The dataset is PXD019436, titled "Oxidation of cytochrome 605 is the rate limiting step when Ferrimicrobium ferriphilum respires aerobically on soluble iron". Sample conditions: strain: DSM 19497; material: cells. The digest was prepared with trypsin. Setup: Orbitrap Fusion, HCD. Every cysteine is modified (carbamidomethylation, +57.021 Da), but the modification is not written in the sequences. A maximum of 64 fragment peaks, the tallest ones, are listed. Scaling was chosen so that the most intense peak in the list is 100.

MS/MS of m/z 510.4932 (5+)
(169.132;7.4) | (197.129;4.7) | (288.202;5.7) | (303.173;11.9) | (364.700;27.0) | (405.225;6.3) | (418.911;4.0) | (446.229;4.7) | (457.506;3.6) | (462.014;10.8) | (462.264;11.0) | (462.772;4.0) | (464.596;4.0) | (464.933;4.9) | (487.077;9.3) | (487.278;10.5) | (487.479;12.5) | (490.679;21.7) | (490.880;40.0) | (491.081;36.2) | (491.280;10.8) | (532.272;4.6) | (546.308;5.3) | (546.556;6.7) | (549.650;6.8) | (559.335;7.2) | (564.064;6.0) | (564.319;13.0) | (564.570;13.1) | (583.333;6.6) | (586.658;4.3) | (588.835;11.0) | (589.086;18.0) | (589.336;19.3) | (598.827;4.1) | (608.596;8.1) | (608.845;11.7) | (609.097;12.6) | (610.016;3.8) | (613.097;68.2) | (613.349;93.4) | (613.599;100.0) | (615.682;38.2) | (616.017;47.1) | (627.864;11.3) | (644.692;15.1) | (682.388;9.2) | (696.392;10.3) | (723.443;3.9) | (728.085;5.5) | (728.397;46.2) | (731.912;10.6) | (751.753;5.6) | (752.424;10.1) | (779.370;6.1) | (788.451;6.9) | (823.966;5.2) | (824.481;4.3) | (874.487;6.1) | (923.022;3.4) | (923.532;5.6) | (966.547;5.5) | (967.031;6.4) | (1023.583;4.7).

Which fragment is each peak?
y6 = 723.443; y9(2+) +THR = 559.335; y10(2+) +H = 627.864; y10(3+) = 418.911; y11(2+) +H = 696.392; y11(3+) = 464.596; y12(2+) +A = 731.912; y13(2+) +L = 788.451; y14(2+) +A = 823.966; y14(3+) = 549.650; y15(2+) +T = 874.487; y15(3+) = 583.333; y16(2+) +P = 923.022; y16(3+) = 615.682; y17(2+) +S = 966.547; y17(3+) = 644.692; y18(3+) +L = 682.388; y19(3+) +H = 728.085; y20(3+) +A = 751.753; y22(5+) +PV = 490.679; b2 +VP = 197.129; b10(2+) = 487.278; a2 = 169.132; y11(3+) iso1 = 464.933; y22(5+) iso1 = 490.880; y22(5+) iso2 = 491.081; y22(5+) iso3 = 491.280; y16(3+) iso1 = 616.017

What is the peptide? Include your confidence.
VPVAHLSPTALAHHTHRPILQPR
Conf.: confident